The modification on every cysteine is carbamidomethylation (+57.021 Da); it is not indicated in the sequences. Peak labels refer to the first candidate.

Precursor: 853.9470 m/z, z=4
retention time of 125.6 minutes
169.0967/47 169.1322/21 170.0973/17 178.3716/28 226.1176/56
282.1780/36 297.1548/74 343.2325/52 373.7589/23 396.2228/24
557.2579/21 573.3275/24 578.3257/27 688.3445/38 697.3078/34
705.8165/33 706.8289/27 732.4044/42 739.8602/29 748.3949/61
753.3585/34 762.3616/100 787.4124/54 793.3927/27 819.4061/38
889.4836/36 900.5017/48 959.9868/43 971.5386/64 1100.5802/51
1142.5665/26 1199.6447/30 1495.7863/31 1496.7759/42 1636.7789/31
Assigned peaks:
* 169.0967 = PA internal
* 226.1176 = PQ internal
* 282.1780 = LPA internal
* 297.1548 = PQA internal
* 343.2325 = y3
* 396.2228 = PQAV internal
* 573.3275 = y5
* 578.3257 = PAIPQA internal
* 688.3445 = y6
* 697.3078 = b13-17^2
* 705.8165 = b13^2
* 748.3949 = y14^2
* 753.3585 = b7
* 762.3616 = b14^2
* 787.4124 = y7
* 900.5017 = y8
* 971.5386 = y9
* 1100.5802 = y10
* 1199.6447 = y11
* 1495.7863 = y14
* 1636.7789 = b15
Best hit: ESSNVVHDVSNQNLLPAIPQAVEAIVDTEPVK
How sure: very likely, 90%
Lower-ranked matches: nothing close
Mods: none | Theoretical neutral mass: 3411.7522 Da | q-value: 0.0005 | Measured neutral mass: 3411.759 Da

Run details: Biological source: Arabidopsis thaliana. Digestion: trypsin.